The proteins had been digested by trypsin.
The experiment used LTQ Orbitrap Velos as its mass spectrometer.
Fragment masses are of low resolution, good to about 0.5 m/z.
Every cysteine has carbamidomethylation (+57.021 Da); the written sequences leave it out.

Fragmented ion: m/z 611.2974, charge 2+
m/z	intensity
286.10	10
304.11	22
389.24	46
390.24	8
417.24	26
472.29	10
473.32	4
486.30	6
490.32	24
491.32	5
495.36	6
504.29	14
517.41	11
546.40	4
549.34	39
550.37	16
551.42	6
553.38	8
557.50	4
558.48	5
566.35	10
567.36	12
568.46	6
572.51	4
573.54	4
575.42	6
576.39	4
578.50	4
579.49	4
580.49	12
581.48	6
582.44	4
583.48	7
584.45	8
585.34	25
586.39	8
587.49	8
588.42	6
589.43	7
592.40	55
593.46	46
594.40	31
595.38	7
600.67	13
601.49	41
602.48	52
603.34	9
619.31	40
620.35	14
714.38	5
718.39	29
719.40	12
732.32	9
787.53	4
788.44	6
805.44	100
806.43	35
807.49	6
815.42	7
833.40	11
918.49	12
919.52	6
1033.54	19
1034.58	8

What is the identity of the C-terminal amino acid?
Lysine, symbol K.

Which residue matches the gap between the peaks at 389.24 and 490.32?
The gap is 101.08, which matches threonine (T), residue mass 101.05.

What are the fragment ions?
y3 389.24, y4 490.32, y5 619.31, y6 718.39, y7 805.44, y8 918.49, y9 1033.54, y9^2 517.41, b3 304.11, b4 417.24, b5 504.29, b7 732.32, b8 833.40, y4-H2O 472.29, y7-NH3 788.44, b3-H2O 286.10, b5-H2O 486.30, b6-H2O 585.34, b7-H2O 714.38, b8-H2O 815.42, a6 575.42, parent-H2O^2 602.48, y3 13C 390.24, y4 13C 491.32, b6-H2O 13C 586.39, y5 13C 620.35, y6 13C 719.40, y7 13C 806.43, y9 13C 1034.58

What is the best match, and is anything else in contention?
STDISVETNQK
Certainty: very high, 99%

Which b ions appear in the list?
b3, b4, b5, b7 and b8.